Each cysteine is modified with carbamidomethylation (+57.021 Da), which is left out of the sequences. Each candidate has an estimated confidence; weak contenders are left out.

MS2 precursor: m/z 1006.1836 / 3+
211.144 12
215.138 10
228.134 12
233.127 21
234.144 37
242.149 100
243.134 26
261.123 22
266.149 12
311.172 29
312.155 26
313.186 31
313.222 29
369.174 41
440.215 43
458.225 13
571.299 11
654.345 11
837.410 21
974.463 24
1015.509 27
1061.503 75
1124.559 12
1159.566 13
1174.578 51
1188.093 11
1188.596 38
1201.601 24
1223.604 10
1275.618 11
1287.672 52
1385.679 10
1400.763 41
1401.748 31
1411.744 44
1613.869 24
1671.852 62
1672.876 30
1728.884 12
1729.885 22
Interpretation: ESLGALAGAIEEFDGGVIIISHNNEFVSK
P(correct): 0.90
PTMs: none; Chemical formula: C134H210N34O45; Monoisotopic mass: 3015.5189 Da; Matched intensity: 62%; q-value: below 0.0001; Organism: Phaeodactylum tricornutum; Neutral mass: 3015.529 Da
Marked peaks:
- 234.144: y2
- 837.410: y7
- 974.463: y8
- 1061.503: y9
- 1174.578: y10
- 1287.672: y11
- 1400.763: y12
- 1613.869: y15
- 1728.884: y16
- 1159.566: y21²⁺
- 1188.093: y22²⁺
- 1223.604: y23²⁺
- 458.225: b5
- 571.299: b6
- 1729.885: b18
- 312.155: b3-H2O
- 369.174: b4-H2O
- 440.215: b5-H2O
- 1385.679: b14-H2O
- 215.138: internal IE-CO
- 242.149: internal LGA
- 243.134: internal IE
- 313.186: internal GALA

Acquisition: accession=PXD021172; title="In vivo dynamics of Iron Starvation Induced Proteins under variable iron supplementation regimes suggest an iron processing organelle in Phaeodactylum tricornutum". Sample organism: Phaeodactylum tricornutum. Sample details: material: cells. The proteins had been digested by trypsin. Analysis was carried out on Q Exactive Plus.